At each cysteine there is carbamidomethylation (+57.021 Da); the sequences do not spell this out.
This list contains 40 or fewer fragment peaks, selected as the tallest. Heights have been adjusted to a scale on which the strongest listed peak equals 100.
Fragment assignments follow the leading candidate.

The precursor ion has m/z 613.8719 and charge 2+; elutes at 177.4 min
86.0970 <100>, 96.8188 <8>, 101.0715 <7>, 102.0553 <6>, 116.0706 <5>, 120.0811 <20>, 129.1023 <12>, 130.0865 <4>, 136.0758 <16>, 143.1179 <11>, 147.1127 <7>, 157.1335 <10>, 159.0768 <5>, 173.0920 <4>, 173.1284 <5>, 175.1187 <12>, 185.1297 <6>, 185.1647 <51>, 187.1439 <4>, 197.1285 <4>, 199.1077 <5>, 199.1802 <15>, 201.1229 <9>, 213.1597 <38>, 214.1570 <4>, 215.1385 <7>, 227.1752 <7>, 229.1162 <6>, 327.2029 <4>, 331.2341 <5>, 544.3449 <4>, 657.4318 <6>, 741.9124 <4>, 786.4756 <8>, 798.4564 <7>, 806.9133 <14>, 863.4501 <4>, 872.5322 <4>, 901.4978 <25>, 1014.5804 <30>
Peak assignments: 86.10 (immonium L/I), 102.06 (immonium E), 129.10 (y1-H2O+), 130.09 (y1-NH3+), 147.11 (y1+), 157.13 (int AL-CO), 185.13 (int AL), 185.16 (a2+), 199.18 (int LL-CO), 201.12 (int LD-CO), 213.16 (b2+), 227.18 (int LL), 229.12 (int LD), 327.20 (int LNV), 331.23 (y3+), 544.34 (y5+), 657.43 (y6+), 786.48 (y7+), 901.50 (y8+), 1014.58 (y9+)
Likeliest peptide: VLLDELNVALK (0.99)
Molecular formula: C56H99N13O17 | Calculated mass: 1225.7282 Da | Explained intensity: 70% | Bond coverage: 7 of 10 | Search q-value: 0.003 | Measured neutral mass: 1225.729 Da | Specificity: one end was not made by the enzyme

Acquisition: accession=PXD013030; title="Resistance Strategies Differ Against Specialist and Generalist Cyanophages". The sample: organism: Synechococcus; treatment: cyanophage infection. Digestion enzyme: trypsin. MS/MS on Q Exactive, fragmentation by HCD.